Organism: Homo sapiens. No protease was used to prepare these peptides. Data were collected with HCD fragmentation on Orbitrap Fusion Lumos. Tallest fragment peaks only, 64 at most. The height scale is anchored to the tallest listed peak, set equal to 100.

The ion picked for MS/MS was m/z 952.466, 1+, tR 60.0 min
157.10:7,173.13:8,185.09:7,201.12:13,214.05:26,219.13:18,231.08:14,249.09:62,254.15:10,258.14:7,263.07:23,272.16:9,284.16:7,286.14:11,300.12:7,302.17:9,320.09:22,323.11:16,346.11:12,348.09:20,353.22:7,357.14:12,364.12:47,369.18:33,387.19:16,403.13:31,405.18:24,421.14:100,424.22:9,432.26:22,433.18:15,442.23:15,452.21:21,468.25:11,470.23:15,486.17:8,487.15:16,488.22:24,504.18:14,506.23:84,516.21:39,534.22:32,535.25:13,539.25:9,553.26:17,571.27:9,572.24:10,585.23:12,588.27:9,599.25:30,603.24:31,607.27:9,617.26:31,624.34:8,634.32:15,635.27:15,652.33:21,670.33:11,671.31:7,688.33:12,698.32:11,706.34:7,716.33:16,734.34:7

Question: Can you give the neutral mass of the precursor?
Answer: 951.459 Da, which is the difference m/z − 1.00728 multiplied by 1.

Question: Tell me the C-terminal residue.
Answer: Valine (V)

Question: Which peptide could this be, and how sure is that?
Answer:
1) TM[+15.9949]DGITVTV 99%

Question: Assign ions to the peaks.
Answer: 185.09 -> b2-CH4SO | 201.12 -> y2-H2O | 219.13 -> y2 | 249.09 -> b2 | 254.15 -> internal-GIT-H2O | 272.16 -> internal-GIT | 284.16 -> internal-TVT-H2O | 286.14 -> internal-DGI | 300.12 -> b3-CH4SO | 302.17 -> internal-TVT | 320.09 -> internal-M[+15.9949]DG | 357.14 -> b4-CH4SO | 364.12 -> b3 | 403.13 -> b4-H2O | 421.14 -> b4 | 433.18 -> internal-M[+15.9949]DGI | 470.23 -> b5-CH4SO | 506.23 -> a5 | 516.21 -> b5-H2O | 534.22 -> b5 | 571.27 -> b6-CH4SO | 607.27 -> a6 | 617.26 -> b6-H2O | 635.27 -> b6 | 706.34 -> a7 | 716.33 -> b7-H2O | 734.34 -> b7

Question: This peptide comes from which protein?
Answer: Cytochrome P450 2E1 (CYP2E1, P05181), residues 285 to 293.

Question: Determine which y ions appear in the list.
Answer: y2.

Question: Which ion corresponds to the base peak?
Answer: Assignment for m/z 421.14: b4, i.e. the first 4 residues (TMDG), charge 1+.

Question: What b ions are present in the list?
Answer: b2, b3, b4, b5, b6 and b7.